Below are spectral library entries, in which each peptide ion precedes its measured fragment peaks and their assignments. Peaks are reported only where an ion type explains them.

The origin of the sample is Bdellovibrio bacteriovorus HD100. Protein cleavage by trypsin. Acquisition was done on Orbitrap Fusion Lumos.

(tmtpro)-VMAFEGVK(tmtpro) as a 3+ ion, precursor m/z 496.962
120.080 390 Imm-F
249.123 46 int. FE-CO
277.118 80 int. FE
305.214 88 whole tag
334.139 24 int. FEG
376.287 97 a1
404.282 304 b1
451.319 999 y1
535.321 388 b2
550.385 103 y2
578.365 120 a3
606.359 921 b3
607.409 320 y3
718.440 36 y4-H2O
725.434 77 a4
736.454 73 y4
753.427 334 b4
854.475 26 a5
882.469 64 b5
939.488 155 b6
Certainty: very high

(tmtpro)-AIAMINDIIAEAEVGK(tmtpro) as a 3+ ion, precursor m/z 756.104
451.321 232 y1
508.340 921 y2
560.371 381 b3
607.408 551 y3
691.414 999 b4
736.452 355 y4
807.489 289 y5
1007.563 172 y7
1033.564 810 b7
1146.649 295 b8
Certainty: very high